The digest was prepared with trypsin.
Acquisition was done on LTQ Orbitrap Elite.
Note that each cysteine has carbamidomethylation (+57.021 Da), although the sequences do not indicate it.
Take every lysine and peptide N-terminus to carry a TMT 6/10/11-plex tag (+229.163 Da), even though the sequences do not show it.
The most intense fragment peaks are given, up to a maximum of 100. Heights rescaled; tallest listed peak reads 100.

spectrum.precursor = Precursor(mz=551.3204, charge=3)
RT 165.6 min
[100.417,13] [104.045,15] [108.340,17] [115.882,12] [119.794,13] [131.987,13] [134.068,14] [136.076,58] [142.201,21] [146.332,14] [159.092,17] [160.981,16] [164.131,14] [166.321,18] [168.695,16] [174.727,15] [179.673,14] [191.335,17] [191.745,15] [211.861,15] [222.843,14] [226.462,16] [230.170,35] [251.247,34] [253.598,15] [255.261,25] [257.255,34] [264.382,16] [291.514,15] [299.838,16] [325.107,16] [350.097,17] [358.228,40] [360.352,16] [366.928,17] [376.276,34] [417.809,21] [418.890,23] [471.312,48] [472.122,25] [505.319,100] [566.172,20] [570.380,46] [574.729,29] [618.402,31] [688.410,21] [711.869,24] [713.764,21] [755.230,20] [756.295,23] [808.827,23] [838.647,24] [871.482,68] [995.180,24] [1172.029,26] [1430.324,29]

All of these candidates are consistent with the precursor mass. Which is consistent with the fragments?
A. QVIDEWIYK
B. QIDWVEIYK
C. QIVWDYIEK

C (QIVWDYIEK).

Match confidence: 99%
Fragment assignments: 376.276 (y1) | 505.319 (y2) | 618.402 (y3) | 358.228 (b1) | 471.312 (b2) | 570.380 (b3) | 871.482 (b5) | 136.076 (Y immonium) | 159.092 (W immonium) | 230.170 (intact tag)